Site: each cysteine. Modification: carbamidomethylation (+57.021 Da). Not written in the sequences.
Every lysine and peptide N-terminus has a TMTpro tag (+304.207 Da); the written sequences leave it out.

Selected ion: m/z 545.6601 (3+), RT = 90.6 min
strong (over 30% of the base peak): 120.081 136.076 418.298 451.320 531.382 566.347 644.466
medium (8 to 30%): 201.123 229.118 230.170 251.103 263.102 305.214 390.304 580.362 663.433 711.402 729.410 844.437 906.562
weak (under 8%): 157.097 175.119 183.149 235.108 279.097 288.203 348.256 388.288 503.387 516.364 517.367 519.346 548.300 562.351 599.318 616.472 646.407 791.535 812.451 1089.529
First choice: LLLFDYDK
P(correct): 99%
Lower-ranked matches: none
Modifications: only the fixed ones
Molecular formula: C66[13C]14H125N11[15N]4O20
Precursor mass error: +0.5 ppm
Explained intensity: 80%
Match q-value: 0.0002
Taxon: Rattus norvegicus
Residues the ladder does not order: none
Explained peaks:
120.081 imm F
136.076 imm Y
235.108 internal FD-CO
251.103 internal DY-CO
263.102 internal FD
279.097 internal DY
305.214 intact tag
390.304 a1+
418.298 b1+
451.320 y1+
503.387 a2+
531.382 b2+
566.347 y2+
616.472 a3+
644.466 b3+
711.402 y3-H2O+
729.410 y3+
791.535 b4+
844.437 y4+
906.562 b5+

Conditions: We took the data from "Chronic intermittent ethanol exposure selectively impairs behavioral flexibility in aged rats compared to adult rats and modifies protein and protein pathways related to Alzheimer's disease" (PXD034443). Species: Rattus norvegicus. The sample: material: hippocampus; time: young adult (8 weeks old at start); tmt mix: ethanol gavage and water gavage rats; fraction: 17. Peptides were produced with trypsin as the protease. Acquired on Q Exactive HF.